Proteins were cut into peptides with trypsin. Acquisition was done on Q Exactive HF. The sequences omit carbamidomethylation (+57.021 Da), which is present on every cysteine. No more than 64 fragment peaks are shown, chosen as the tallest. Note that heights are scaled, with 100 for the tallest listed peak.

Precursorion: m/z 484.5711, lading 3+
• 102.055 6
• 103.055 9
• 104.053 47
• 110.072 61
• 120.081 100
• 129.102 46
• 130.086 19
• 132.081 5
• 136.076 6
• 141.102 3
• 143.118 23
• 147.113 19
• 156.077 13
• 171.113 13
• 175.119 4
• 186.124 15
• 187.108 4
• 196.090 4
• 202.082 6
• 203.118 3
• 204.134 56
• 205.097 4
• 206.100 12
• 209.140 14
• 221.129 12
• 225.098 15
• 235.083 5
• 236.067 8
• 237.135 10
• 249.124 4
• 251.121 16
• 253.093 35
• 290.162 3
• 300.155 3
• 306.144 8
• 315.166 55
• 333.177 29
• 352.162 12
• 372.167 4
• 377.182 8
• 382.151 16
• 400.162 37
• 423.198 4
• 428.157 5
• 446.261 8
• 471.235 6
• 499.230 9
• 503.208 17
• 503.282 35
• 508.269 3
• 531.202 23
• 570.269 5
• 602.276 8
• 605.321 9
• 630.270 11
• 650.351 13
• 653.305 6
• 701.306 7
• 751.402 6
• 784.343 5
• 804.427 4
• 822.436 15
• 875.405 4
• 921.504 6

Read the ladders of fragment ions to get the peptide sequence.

The neutral mass calculated from the precursor m/z 484.5711 and charge 3+ is 1450.691 Da.

y ladder, read from the C-terminal end, beginning with water plus a proton (19.018):
y1 147.113: +128.095 = K
y2 204.134: +57.021 = G
y3 333.177: +129.043 = E
y4 446.261: +113.084 = L/I
y5 503.282: +57.021 = G
y6 650.351: +147.069 = F
y7 751.402: +101.051 = T
y8 822.436: +71.034 = A
y9 921.504: +99.068 = V
Subtract the last y ion from the whole peptide (MH+): 530.19 = a stretch that the mass alone does not identify

From the N-terminus, the b series, with one proton (1.007) as its origin:
b 531.202: +530.195 = a stretch that the mass alone does not identify
b 630.270: +99.068 = V
b 701.306: +71.036 = A

These singly charged ions give only part of the sequence: (530.195 Da)VATFGLEGK. Mass does not tell L from I, so L stands for either.

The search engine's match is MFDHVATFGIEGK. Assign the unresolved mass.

Gap 530.195 -> MFDH (530.195)
Peptide mass: 1450.691 Da (calculated).

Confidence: firm, 99%
Peak labels: {"102.055": "imm. E", "104.053": "imm. M", "110.072": "imm. H", "120.081": "imm. F", "129.102": "y1-H2O", "130.086": "y1-NH3", "143.118": "internal VA-CO", "147.113": "y1", "171.113": "internal VA", "186.124": "y2-H2O", "187.108": "y2-NH3", "204.134": "y2", "205.097": "internal FG", "209.140": "internal HV-CO", "221.129": "internal TF-CO", "225.098": "internal DH-CO", "237.135": "internal HV", "249.124": "internal TF", "251.121": "a2", "253.093": "internal DH", "300.155": "internal GIE", "306.144": "internal TFG", "315.166": "y3-H2O", "333.177": "y3", "352.162": "internal DHV", "377.182": "internal ATFG", "400.162": "internal FDH", "423.198": "internal DHVA", "446.261": "y4", "499.230": "internal FDHV", "503.208": "a4", "503.282": "y5", "531.202": "b4", "602.276": "a5", "630.270": "b5", "650.351": "y6", "653.305": "b12^2+", "701.306": "b6", "751.402": "y7", "784.343": "b7-H2O", "804.427": "y8-H2O", "822.436": "y8", "921.504": "y9"}